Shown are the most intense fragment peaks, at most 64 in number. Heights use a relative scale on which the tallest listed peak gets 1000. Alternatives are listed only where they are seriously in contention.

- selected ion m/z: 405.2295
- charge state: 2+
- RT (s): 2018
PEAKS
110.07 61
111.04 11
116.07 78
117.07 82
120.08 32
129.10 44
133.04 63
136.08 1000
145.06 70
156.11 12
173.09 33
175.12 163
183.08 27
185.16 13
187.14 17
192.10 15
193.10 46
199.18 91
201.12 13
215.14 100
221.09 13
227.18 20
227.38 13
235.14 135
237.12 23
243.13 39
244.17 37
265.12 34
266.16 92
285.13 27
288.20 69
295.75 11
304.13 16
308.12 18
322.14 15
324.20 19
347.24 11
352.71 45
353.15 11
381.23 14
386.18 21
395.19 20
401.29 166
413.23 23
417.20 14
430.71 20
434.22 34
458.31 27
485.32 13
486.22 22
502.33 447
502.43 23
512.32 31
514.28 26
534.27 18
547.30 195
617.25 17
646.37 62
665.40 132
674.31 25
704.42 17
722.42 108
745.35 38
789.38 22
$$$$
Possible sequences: {"SGYTLIR": "99%"}
Modifications: none
Elemental formula: C36H60N10O11
Error: +0.2 ppm
Share of listed intensity explained: 65%
Backbone bonds with an ion: 6 of 6
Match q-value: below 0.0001
From protein: V-type proton ATPase 116 kDa subunit a 2 (ATP6V0A2, Q9Y487)
Location: 686-692
Observed mass: 808.444 Da
Fragment assignments:
136.08: immonium Y
502.33: y4
401.29: y3
175.12: y1
665.40: y5
722.42: y6
215.14: int. TL
199.18: int. LI-CO
117.07: a2
145.06: b2
288.20: y2
193.10: int. GY-CO
352.71: y6-H2O^2
265.12: int. YT
237.12: int. YT-CO
227.18: int. LI
324.20: y5-H2O^2
308.12: b3
187.14: int. TL-CO
304.13: int. GYT-H2O
322.14: int. GYT
221.09: int. GY

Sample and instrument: This one is from Homo sapiens. Recorded for this sample: strain: ARPE-19; material: late endosomes; genotype: wild type. Protease for the digest: trypsin. Acquired on Q Exactive HF.